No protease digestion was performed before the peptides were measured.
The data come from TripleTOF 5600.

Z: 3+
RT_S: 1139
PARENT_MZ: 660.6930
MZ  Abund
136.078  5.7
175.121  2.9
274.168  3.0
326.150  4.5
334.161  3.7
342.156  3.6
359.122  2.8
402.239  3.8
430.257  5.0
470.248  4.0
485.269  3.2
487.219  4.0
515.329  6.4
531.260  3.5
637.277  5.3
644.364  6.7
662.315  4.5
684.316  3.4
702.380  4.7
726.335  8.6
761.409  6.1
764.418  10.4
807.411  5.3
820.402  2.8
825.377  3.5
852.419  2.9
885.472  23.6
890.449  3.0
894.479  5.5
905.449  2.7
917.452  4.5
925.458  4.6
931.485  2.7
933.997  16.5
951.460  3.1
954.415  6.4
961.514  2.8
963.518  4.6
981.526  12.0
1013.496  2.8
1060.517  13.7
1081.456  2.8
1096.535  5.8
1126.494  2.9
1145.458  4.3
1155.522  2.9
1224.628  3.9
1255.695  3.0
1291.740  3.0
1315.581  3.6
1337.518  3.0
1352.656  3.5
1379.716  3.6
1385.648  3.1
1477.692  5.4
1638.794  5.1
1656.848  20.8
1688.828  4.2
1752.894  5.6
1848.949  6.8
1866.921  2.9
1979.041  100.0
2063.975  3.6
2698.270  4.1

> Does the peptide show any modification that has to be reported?
No reportable modification.

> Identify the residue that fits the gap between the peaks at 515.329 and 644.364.
Spacing 129.035 -> glutamate (E), residue mass 129.043.

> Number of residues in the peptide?
Number of residues: 16.

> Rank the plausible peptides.
LPLEFRKDSSYELQVR
Est. probability: 0.99

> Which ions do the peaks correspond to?
136.078 [imm Y], 175.121 [y1], 515.329 [y4], 644.364 [y5], 764.418 [y12^2], 820.402 [y13-17^2], 885.472 [y14^2], 894.479 [y7], 933.997 [y15^2], 981.526 [y8], 1096.535 [y9], 1224.628 [y10], 1656.848 [y13], 1752.894 [y14-17], 1848.949 [y15-18]

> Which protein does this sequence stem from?
Interleukin-21 receptor (IL21R, Q9HBE5), residues 186 to 201.

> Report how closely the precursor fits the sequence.
The calculated m/z equals 660.6898; accordingly, the error equals +4.8 ppm.

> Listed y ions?
y1, y4, y5, y7, y8, y9, y10, y12, y13, y14 and y15.

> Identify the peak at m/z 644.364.
m/z 644.364 is labelled y5, which refers to the last 5 residues (ELQVR), charge 1+.